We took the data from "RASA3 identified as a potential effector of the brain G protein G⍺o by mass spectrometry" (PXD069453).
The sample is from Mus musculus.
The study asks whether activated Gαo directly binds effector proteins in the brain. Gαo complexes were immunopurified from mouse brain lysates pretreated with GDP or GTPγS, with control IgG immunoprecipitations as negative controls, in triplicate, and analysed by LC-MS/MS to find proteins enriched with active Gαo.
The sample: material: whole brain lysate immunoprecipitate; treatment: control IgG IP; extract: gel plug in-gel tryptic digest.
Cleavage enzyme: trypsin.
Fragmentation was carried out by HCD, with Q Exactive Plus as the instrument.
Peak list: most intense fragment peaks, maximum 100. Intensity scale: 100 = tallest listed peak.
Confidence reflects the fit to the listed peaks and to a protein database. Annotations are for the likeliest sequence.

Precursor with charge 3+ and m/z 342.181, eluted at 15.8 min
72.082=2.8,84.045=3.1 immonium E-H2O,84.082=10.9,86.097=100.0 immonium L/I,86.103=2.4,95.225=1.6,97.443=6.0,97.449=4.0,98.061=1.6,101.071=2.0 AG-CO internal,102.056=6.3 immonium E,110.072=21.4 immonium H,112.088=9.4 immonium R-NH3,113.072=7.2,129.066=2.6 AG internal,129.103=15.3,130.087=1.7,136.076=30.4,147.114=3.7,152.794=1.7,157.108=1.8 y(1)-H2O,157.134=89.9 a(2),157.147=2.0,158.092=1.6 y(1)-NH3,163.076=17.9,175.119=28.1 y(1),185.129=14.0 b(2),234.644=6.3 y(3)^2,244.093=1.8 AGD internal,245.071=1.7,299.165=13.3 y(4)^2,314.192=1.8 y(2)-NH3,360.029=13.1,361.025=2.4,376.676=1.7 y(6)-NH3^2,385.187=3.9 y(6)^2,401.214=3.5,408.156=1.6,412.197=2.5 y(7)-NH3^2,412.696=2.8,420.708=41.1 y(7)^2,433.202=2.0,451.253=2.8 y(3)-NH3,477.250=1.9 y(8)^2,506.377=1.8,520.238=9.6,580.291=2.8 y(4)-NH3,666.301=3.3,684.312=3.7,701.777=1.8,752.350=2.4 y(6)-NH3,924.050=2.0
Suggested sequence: AIAGDEHRR [0.99]
PTMs: none; Monoisotopic mass: 1023.5210 Da; Bonds covered: 6 of 8; Protein: Serine/threonine-protein phosphatase 5 (Ppp5c, Q60676); Protein's organism: Mus musculus; Residues whose order the peaks leave open: G4-D5, H7-R8